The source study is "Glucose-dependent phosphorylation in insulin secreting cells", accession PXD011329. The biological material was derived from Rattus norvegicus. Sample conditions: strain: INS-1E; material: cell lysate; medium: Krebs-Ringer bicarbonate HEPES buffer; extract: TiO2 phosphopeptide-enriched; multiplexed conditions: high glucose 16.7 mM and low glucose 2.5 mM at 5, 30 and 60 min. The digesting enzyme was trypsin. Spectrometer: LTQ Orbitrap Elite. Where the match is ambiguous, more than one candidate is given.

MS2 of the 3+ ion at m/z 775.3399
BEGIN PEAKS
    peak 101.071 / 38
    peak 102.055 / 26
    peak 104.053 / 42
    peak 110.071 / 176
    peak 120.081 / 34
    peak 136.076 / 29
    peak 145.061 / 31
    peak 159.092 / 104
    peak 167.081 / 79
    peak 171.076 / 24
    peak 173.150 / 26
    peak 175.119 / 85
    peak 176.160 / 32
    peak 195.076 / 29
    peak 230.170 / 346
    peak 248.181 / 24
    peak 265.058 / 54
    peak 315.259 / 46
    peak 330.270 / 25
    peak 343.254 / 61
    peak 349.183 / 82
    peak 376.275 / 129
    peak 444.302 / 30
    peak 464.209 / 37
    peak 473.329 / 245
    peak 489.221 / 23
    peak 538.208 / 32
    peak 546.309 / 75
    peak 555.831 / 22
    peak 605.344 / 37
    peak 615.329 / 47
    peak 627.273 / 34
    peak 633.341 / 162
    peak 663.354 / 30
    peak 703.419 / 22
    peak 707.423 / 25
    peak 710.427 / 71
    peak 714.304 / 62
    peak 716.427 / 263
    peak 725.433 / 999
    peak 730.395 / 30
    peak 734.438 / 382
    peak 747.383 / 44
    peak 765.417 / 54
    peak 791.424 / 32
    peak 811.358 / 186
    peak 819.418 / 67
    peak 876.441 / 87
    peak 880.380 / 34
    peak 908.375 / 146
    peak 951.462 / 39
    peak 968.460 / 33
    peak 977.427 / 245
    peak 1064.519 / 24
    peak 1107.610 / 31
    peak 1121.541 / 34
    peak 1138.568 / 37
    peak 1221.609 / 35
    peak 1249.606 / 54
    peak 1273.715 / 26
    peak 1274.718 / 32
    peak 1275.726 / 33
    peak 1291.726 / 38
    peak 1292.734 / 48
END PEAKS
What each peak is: 175.119 -> y(1) +R, 349.183 -> y(3) +SS, 464.209 -> y(4) +D, 627.273 -> y(5) +Y, 714.304 -> y(6) +S, 811.358 -> y(7) +P, 538.208 -> y(9)²⁺ +PS(+79.97), 546.309 -> b(4), 633.341 -> b(5) +S, 819.418 -> b(6) +W, 876.441 -> b(7) +G, 1064.519 -> b(9) +TS, 1121.541 -> b(10) +G, 1249.606 -> b(11) +Q, 880.380 -> y(8)-H3PO4, 977.427 -> y(9)-H3PO4, 489.221 -> y(9)-H3PO4²⁺, 615.329 -> b(5)-H2O, 605.344 -> a(5), 791.424 -> a(6), 1221.609 -> a(11), 101.071 -> immonium Q, 136.076 -> immonium Y, 159.092 -> immonium W, 230.170 -> whole tag
Top hit: (+229.16)-GGTTSWGTSGQPS(+79.97)PSYDSSR
How sure: very high
Runners-up: -
Formula: C91[13C]4H144N26[15N]O39P | Calculated mass: 2322.9957 Da | Precursor error: +0.9 ppm | Bond coverage: 13 of 19 | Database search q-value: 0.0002 | Source protein: Transcription factor 12 (Tcf12, P51514) | Location: 55-74 | Taxon: Rattus norvegicus